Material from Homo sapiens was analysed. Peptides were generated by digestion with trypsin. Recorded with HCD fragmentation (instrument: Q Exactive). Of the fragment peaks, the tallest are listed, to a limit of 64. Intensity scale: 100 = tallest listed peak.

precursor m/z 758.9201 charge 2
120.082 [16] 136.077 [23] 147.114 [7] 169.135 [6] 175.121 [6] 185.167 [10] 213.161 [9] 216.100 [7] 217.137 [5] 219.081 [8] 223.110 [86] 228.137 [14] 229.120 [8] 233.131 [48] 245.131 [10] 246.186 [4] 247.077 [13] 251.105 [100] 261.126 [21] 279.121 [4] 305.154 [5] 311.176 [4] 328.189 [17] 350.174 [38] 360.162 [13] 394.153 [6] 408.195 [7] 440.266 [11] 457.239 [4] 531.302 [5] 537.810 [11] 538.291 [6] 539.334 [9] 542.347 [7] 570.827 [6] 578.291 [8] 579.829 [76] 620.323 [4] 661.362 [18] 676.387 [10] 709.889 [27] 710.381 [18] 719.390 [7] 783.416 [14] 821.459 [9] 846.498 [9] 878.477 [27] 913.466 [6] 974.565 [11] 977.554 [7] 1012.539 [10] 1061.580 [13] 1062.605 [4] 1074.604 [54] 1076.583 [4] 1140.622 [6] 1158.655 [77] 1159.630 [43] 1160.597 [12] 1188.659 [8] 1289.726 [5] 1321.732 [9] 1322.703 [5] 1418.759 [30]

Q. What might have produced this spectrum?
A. LNTNPVGGLLEYAR
Reliability: 99%
Could also be: nothing close

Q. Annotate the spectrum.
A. y10 (1074.60) | y8 (878.48) | immonium Y (136.08) | b2 (228.14) | y10(2+) (537.81) | y7 (821.46) | y11 (1188.66) | y9 (977.55) | y1 (175.12) | b3-H2O (311.18)

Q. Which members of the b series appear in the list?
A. b2.